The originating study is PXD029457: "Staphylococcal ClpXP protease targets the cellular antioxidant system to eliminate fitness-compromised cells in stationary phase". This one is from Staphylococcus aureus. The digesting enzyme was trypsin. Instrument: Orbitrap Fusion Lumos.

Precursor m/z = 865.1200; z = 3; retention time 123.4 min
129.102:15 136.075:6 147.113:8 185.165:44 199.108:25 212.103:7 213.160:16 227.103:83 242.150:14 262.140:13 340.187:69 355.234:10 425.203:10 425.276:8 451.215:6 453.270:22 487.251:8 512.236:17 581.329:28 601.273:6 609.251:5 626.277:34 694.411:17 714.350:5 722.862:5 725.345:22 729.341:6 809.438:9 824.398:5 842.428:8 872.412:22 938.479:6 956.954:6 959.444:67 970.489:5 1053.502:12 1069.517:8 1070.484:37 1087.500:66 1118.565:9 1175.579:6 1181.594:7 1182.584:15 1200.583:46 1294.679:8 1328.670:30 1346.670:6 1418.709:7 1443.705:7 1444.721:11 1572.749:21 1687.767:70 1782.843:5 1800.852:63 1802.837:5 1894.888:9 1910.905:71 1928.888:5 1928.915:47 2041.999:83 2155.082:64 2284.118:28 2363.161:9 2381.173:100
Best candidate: LVPEILQIDEDKIQSFVNSYDK
Estimated probability: 99%
Modified residues: none | Molecular formula: C117H185N27O39 | Precursor mass error: +2.3 ppm | Bond coverage: 20 of 21 | Taxon: Staphylococcus aureus | Neutral mass: 2592.338 Da | Specificity: one end was not made by the enzyme | Order not fixed by the main ion series: L1-V2
Labelled peaks: y20 2381.173, internal PE 227.103, y17 2041.999, y16-H2O 1910.905, y14 1687.767, internal PEI 340.187, y8 959.444, y9 1087.500, y18 2155.082, y15 1800.852, y16 1928.915, y10 1200.583, a2 185.165, y9-NH3 1070.484, y5 626.277, y11 1328.670, internal PEILQ 581.329, y19 2284.118, internal PE-CO 199.108, y6 725.345, y7 872.412, internal PEIL 453.270, y13 1572.749, y4 512.236, internal PEILQI 694.411, b2 213.160, y10-H2O 1182.584, y1-H2O 129.102, internal LQ 242.150, y2 262.140, y12 isotope 1444.721, y3 425.203, internal ILQ 355.234, b14-NH3++ 809.438, y20-H2O 2363.161, y1 147.113, y12 1443.705, immonium Y 136.075, y15-H2O 1782.843, y5-NH3 609.251